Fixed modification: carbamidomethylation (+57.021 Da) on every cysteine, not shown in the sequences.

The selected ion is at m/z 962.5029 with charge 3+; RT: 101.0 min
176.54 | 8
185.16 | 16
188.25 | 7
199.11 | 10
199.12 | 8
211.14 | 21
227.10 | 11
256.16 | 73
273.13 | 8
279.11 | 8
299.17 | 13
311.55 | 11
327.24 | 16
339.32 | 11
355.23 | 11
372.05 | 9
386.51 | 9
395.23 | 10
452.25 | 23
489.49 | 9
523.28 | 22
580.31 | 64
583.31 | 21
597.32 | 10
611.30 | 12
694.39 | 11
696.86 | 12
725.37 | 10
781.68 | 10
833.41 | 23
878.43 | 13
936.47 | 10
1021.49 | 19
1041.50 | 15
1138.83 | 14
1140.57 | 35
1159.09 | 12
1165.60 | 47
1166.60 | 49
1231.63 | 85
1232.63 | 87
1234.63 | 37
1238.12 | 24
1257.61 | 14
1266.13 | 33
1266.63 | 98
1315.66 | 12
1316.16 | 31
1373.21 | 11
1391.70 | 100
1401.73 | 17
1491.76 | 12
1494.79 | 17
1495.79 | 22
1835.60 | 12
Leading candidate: AALVGGTTM(+15.99)IIDHVVPEPGSSLLTSFEK
Probability: 60%
Measured neutral mass: 2884.487 Da
Assigned peaks: 256.16: b3; 327.24: a4; 355.23: b4; 583.31: y11 2+; 611.30: y5; 1165.60: y11; 1166.60: y11 M+1; 1257.61: y24-NH3 2+; 1266.13: y24 2+; 1315.66: y25 2+; 1316.16: y25 2+ M+1; 1391.70: y13; 1494.79: b15; 1495.79: b15 M+1

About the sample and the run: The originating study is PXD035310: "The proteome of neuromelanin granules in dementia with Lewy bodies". Organism: Homo sapiens. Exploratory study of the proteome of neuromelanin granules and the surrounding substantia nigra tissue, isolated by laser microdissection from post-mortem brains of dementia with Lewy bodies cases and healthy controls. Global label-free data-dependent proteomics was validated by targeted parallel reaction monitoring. Cleavage enzyme: trypsin. The mass spectrometer used was Orbitrap Fusion Lumos, with HCD as the fragmentation method.